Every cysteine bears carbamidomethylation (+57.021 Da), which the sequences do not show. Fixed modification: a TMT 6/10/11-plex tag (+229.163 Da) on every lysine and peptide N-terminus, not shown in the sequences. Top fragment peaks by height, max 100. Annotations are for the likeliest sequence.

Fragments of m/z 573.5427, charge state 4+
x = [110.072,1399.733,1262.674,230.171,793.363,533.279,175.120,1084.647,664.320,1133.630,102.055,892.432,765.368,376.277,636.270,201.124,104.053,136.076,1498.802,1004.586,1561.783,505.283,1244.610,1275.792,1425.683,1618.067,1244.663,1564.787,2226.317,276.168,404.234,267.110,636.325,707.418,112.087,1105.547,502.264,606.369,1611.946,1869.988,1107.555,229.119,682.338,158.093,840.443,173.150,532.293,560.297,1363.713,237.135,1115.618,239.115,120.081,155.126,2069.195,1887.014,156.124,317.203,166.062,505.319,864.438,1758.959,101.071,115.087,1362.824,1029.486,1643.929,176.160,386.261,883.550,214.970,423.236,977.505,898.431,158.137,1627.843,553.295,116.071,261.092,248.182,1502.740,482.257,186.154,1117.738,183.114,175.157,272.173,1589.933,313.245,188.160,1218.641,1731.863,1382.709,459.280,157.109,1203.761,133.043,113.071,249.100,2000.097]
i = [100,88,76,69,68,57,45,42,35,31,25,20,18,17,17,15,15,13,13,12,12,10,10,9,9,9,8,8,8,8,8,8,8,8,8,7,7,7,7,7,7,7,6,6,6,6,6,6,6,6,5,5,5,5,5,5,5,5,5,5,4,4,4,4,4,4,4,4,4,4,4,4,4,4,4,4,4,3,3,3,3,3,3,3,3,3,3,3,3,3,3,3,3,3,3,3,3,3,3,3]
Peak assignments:
175.120 y1
276.168 y2
423.236 y3
560.297 y4
459.280 y5(2+)
1004.586 y6
1133.630 y7
1262.674 y8
1399.733 y9
1498.802 y10
1627.843 y11
317.203 b1
404.234 b2
533.279 b3
664.320 b4
793.363 b5
892.432 b6
1029.486 b7
1731.863 b11
157.109 y1-H2O
158.093 y1-NH3
1115.618 y7-H2O
1244.663 y8-H2O
1382.709 y9-NH3
505.283 a3
636.325 a4
765.368 a5
864.438 a6
201.124 internal-EV-CO
229.119 internal-EV
237.135 internal-VH
239.115 internal-HE-CO
249.100 internal-HE-H2O
261.092 internal-EM
267.110 internal-HE
102.055 immonium E
104.053 immonium M
110.072 immonium H
112.087 immonium R-NH3
120.081 immonium F
230.171 tag ion
Candidate: SSEMEVHEESKHFTR
Confidence in the match: 0.99
Modified residues: only the fixed ones | Chemical formula: C92[13C]8H157N25[15N]2O32S | Theoretical neutral mass: 2290.1418 Da | Precursor mass error: -0.0 ppm | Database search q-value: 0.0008 | From protein: Phosphatase and actin regulator 4 (PHACTR4, Q8IZ21) | Species: Homo sapiens | Residues whose order the peaks leave open: none

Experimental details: The sample was prepared from Homo sapiens. The sample: strain: iPSC line with NKX2-1 GFP and SFTPC tdTomato reporters; material: iPSC-derived alveolar epithelial type 2 cells; genotype: doxycycline-inducible KRAS G12D in AAVS1; extract: whole proteome; tmt mix: doxycycline vs vehicle. Proteolysis was carried out with trypsin. Instrument for these spectra: Q Exactive HF-X. The peak lists were processed by MaxQuant, which moves fragments of known charge to their 1+ m/z.